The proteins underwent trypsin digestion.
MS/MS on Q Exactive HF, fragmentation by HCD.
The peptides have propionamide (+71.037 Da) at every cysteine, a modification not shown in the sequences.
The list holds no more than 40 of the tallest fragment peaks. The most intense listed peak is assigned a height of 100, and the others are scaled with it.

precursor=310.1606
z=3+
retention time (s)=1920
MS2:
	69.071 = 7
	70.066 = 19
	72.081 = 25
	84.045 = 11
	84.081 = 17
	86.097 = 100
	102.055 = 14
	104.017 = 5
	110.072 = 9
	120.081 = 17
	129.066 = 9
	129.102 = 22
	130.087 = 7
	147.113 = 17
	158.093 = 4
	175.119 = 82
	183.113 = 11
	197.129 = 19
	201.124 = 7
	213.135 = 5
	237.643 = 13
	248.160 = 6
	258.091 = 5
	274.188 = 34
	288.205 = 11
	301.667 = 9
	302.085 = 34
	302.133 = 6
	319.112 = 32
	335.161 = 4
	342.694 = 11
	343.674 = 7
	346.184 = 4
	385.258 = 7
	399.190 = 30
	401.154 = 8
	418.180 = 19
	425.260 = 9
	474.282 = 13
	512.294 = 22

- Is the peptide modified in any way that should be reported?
  No.

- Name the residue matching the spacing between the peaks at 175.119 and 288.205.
  The separation is 113.086, consistent with leucine or isoleucine (L/I) at residue mass 113.084.

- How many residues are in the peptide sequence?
  Its length is 7 residues.

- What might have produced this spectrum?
  IECSHIR
Probability correct: 99%

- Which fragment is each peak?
  Imm-E-H2O at 84.045 | Imm-L/I at 86.097 | Imm-E at 102.055 | Imm-H at 110.072 | y1-NH3 at 158.093 | y1 at 175.119 | y3²⁺ at 213.135 | y2 at 288.205 | y5-NH3²⁺ at 335.161 | y5²⁺ at 343.674 | y6-H2O²⁺ at 399.190 | y3 at 425.260 | y4 at 512.294

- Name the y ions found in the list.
  y1, y2, y3, y4 and y5.

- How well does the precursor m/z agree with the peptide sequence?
  Theoretical m/z 310.1605; mass error +0.4 ppm.

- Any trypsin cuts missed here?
  None were missed.